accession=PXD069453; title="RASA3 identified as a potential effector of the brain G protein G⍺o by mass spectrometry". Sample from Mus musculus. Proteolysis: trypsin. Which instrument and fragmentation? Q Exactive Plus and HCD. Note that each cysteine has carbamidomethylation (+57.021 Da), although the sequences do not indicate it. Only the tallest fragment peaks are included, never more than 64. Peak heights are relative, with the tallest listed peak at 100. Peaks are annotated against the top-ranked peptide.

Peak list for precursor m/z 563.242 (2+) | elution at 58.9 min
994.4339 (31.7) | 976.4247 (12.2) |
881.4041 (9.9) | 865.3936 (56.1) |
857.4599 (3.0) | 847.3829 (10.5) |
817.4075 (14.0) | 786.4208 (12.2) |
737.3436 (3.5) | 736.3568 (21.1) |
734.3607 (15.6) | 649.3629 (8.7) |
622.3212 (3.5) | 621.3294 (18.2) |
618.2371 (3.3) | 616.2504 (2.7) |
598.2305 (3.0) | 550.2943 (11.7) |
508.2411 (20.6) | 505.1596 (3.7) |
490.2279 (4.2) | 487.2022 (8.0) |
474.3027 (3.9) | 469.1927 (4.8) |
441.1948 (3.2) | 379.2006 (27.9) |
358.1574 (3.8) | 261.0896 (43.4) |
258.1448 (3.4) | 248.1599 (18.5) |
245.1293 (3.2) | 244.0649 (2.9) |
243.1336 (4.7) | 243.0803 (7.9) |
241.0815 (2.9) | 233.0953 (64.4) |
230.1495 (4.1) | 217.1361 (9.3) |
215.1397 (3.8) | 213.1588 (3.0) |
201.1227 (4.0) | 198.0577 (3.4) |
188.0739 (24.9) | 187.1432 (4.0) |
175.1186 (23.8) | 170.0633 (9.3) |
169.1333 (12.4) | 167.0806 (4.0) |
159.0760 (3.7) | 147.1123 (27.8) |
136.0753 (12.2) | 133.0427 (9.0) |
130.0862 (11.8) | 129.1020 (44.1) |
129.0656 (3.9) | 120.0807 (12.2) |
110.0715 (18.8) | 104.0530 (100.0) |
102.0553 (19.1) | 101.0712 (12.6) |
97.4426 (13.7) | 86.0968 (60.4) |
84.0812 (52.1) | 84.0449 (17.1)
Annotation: 84.0449 imm. E-H2O, 84.0812 imm. K-NH3, 86.0968 imm. L/I, 102.0553 imm. E, 104.0530 imm. M, 129.1020 y1-H2O+, 130.0862 y1-NH3+, 147.1123 y1+, 215.1397 int(IE-CO), 230.1495 y2-H2O+, 233.0953 a2+, 243.0803 b2-H2O+, 243.1336 int(IE), 244.0649 b2-NH3+, 248.1599 y2+, 261.0896 b2+, 358.1574 int(EDI), 379.2006 y3+, 487.2022 int(Q(+0.98)EDI), 490.2279 y4-H2O+, 505.1596 b4+, 508.2411 y4+, 618.2371 b5+, 621.3294 y5+, 736.3568 y6+, 847.3829 y7-H2O+, 865.3936 y7+, 976.4247 y8-H2O+, 994.4339 y8+
Proposed peptides:
1. MQ(+0.98)EDIEMTK 99%
Modifications: deamidation on Q2
Molecular formula: C45H76N10O19S2
Monoisotopic mass: 1124.4730 Da
Share of listed intensity explained: 71%
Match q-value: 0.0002
Order not shown by the fragments: none